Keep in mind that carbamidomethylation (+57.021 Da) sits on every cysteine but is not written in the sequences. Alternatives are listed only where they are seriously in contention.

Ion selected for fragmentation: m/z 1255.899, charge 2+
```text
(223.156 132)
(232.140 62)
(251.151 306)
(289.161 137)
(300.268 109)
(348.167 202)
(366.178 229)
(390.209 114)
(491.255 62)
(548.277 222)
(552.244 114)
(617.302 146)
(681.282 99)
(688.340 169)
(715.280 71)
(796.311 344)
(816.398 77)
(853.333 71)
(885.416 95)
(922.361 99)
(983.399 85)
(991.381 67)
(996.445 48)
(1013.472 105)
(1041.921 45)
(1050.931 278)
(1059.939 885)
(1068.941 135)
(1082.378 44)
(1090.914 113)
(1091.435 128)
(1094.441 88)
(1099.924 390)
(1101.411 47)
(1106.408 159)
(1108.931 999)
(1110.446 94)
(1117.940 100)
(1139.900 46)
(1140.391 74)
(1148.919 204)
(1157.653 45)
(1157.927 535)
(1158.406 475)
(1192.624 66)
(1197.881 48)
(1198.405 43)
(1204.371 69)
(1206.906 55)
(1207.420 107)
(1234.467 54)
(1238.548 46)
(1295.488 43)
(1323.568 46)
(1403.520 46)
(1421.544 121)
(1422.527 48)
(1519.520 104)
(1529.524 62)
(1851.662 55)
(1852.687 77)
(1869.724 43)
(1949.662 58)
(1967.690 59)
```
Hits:
1) HLDGEEDGS[+79.9663]S[+79.9663]DQS[+79.9663]QAS[+79.9663]GTTGGR - 98%
Modified residues: phosphorylation on S9, phosphorylation on S10, phosphorylation on S13 and phosphorylation on S16
Bond coverage: 12 of 21
Source protein: Melanoma-associated antigen D2 (MAGED2, Q9UNF1)
Location: 182-203
Observed mass: 2509.783 Da
Residues whose order the peaks leave open: H1-L2, G4-E5, S9-A15, G21-R22
Fragment annotation:
  223.156 a2
  232.140 y2
  251.151 b2
  289.161 y3
  348.167 b3-H2O
  366.178 b3
  390.209 y4
  491.255 y5
  548.277 y6
  552.244 b5
  617.302 y7-H3PO4
  681.282 b6
  688.340 y8-H3PO4
  715.280 y7
  796.311 b7
  816.398 y9-H3PO4
  853.333 b8
  922.361 b9-H3PO4
  983.399 y10-H3PO4
  1204.371 b11-H3PO4
  1206.906 precursor-H3PO4++

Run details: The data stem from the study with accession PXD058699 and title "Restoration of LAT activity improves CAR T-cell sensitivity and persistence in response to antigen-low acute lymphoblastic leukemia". Species: Homo sapiens. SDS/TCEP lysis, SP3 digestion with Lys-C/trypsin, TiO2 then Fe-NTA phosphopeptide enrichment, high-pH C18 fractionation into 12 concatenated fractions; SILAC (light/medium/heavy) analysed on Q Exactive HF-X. Sample details: strain: Jurkat (CD22BBz CAR clone) co-incubated with NALM6; material: cells; time: 15 min co-incubation; extract: phosphopeptides (TiO2 and Fe-NTA enrichment); fraction: high pH fraction 5. For digestion, trypsin was used. Which instrument and fragmentation? Q Exactive HF-X and HCD.